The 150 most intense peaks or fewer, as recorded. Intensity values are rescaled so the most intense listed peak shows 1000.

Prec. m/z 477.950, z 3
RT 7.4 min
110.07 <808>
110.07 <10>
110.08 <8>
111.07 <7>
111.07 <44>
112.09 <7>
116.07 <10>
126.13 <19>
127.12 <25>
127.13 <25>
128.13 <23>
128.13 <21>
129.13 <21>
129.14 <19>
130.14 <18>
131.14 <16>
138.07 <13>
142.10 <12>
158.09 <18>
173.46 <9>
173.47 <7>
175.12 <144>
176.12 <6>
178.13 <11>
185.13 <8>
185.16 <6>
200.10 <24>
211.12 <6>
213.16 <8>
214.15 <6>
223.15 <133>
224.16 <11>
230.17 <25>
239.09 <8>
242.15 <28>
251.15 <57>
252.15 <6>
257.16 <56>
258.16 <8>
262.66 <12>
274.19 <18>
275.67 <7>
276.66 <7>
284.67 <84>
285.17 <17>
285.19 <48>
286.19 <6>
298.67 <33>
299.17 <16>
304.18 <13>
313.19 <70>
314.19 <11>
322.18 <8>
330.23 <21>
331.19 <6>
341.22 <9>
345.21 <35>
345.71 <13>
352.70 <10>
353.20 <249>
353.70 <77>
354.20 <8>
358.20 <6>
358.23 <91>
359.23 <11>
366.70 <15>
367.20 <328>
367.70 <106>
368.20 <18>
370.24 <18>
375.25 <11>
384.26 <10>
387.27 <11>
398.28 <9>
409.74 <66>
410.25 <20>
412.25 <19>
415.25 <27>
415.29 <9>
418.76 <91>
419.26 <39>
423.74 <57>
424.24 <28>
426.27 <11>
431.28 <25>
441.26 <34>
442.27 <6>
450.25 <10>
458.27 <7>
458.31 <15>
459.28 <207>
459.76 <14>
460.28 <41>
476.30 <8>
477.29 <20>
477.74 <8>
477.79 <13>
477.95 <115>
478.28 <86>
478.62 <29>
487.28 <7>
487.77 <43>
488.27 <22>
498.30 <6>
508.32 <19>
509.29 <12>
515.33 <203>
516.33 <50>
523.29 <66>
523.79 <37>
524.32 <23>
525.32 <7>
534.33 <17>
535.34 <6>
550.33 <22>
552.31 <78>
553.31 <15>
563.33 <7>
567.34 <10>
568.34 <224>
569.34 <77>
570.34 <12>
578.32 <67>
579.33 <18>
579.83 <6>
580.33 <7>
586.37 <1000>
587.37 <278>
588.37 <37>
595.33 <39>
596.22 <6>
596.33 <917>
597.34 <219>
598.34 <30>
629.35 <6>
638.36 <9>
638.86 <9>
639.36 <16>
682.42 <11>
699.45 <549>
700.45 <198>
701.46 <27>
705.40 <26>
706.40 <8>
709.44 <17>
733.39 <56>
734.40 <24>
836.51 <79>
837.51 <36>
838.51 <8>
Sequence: [TMT6plex]-QTHHIAGAIVR, very strong, 99%
Modified residues: a TMT 6/10/11-plex tag on the N-terminus; Cleavages seen: 10 of 10; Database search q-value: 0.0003; Protein match: argininosuccinate lyase (CTHT_0047460, G0S9W9); Position in protein: 393-403; Species: Chaetomium thermophilum; Measured neutral mass: 1430.828 Da; Residues the ladder does not order: none
Peak assignments: 586.37 (y6); 596.33 (b3); 110.07 (H immonium); 699.45 (y7); 367.20 (b4++); 587.37 (y6 isotope); 568.34 (a3); 597.34 (b3 isotope); 459.28 (b2); 515.33 (y5); 700.45 (y7 isotope); 175.12 (y1); 223.15 (int(HI-CO)); 477.95 (parent+++); 367.70 (b4++ isotope); 418.76 (y8++); 358.23 (b1); 478.28 (parent+++ isotope); 836.51 (y8); 569.34 (a3 isotope); 313.19 (int(IAGA)); 578.32 (b3-H2O); 523.29 (b8++); 251.15 (int(HI)); 423.74 (b5++); 733.39 (b4); 257.16 (y2-NH3); 516.33 (y5 isotope); 487.77 (b7++); 460.28 (b2 isotope); 419.26 (y8++ isotope); 588.37 (y6 2nd isotope); 523.79 (b8++ isotope); 837.51 (y8 isotope); 441.26 (b2-H2O); 298.67 (b3++); 598.34 (b3 2nd isotope); 478.62 (parent+++ 2nd isotope); 242.15 (int(IAG)); 424.24 (b5++ isotope); 701.46 (y7 2nd isotope); 705.40 (a4); 230.17 (tag ion); 431.28 (a2); 127.12 (reporter); 127.13 (reporter); 200.10 (int(AGA)); 734.40 (b4 isotope); 128.13 (reporter); 488.27 (b7++ isotope); 128.13 (reporter); 330.23 (a1); 129.13 (reporter); 129.14 (reporter); 126.13 (reporter); 370.24 (y3-NH3); 158.09 (y1-NH3); 368.20 (b4++ 2nd isotope); 579.33 (b3-H2O isotope); 274.19 (y2); 130.14 (reporter); 299.17 (b3++ isotope); 131.14 (reporter); 458.31 (y4); 570.34 (a3 2nd isotope); 387.27 (y3); 224.16 (int(HI-CO) isotope); 682.42 (y7-NH3); 359.23 (b1 isotope); 314.19 (int(IAGA) isotope); 341.22 (int(GAIV)); 322.18 (int(HIA)); 838.51 (y8 2nd isotope); 213.16 (int(IV)); 706.40 (a4 isotope); 258.16 (y2-NH3 isotope); 185.13 (int(IA)); 580.33 (b3-H2O 2nd isotope); 487.28 (y9++); 112.09 (R-NH3 immonium); 185.16 (int(IV-CO)); 442.27 (b2-H2O isotope); 498.30 (y5-NH3); 358.20 (b4-H2O++); 176.12 (y1 isotope); 252.15 (int(HI) isotope)

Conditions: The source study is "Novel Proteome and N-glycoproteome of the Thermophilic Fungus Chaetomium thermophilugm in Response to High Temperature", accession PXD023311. Taxon: Thermochaetoides thermophila. The sample: strain: CGMCC 3.17990; material: mycelium; medium: CCM medium; time: 3 days growth; temperature: 30, 50 and 55 °C mixed in one TMT set; fraction: 1. Enzyme used for proteolysis: trypsin. Spectra were acquired by HCD fragmentation; the instrument was Q Exactive Plus.